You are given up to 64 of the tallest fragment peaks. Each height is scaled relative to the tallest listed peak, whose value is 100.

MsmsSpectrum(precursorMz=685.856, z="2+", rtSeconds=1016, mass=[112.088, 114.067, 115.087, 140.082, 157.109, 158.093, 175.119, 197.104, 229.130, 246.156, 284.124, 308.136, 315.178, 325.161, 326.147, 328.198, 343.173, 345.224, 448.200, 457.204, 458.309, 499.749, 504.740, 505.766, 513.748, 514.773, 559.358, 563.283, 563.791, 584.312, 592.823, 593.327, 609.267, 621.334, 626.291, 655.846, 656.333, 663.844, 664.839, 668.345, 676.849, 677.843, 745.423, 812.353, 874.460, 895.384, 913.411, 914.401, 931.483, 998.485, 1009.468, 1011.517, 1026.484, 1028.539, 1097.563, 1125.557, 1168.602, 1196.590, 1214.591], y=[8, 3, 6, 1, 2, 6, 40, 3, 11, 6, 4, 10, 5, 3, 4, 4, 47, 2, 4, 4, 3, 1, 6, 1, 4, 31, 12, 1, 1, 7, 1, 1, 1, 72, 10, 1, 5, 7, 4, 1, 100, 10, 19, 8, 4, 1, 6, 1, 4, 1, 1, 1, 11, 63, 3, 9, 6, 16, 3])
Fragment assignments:
- 175.119: y1 +R
- 246.156: y2 +A
- 345.224: y3 +V
- 458.309: y4 +L
- 559.358: y5 +T
- 745.423: y7 +GE
- 874.460: y8 +E
- 931.483: y9 +G
- 1028.539: y10 +P
- 514.773: y10++
- 592.823: y11++ +R
- 621.334: y12++ +G
- 343.173: b3 +EGR
- 626.291: b6 +PGE
- 812.353: b8 +GE
- 457.204: b9++ +T
- 1026.484: b10 +L
- 513.748: b10++
- 1125.557: b11 +V
- 563.283: b11++
- 1196.590: b12 +A
- 157.109: y1-H2O
- 158.093: y1-NH3
- 229.130: y2-NH3
- 328.198: y3-NH3
- 1011.517: y10-NH3
- 505.766: y10-H2O++
- 584.312: y11-NH3++
- 325.161: b3-H2O
- 326.147: b3-NH3
- 609.267: b6-NH3
- 895.384: b9-H2O
- 448.200: b9-H2O++
- 1009.468: b10-NH3
- 504.740: b10-H2O++
- 315.178: a3
- 998.485: a10
- 1097.563: a11
- 1168.602: a12
- 676.849: precursor-H2O++
- 284.124: int. PGE
- 112.088: imm R-NH3
- 563.791: b11++ iso1
- 593.327: y11++ iso1
Possible sequences:
  EGRPGEGETLVAR (almost certain)
Chemical formula: C56H95N19O21
Explained intensity: 90%
Cleavages seen: 11 of 12
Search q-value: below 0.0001
Order taken from the database: G7-E8

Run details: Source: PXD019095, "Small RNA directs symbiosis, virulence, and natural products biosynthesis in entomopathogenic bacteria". The sample was prepared from Photorhabdus laumondii. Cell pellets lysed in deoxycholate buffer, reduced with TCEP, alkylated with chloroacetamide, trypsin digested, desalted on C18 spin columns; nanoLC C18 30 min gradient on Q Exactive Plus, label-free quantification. Proteolysis: trypsin.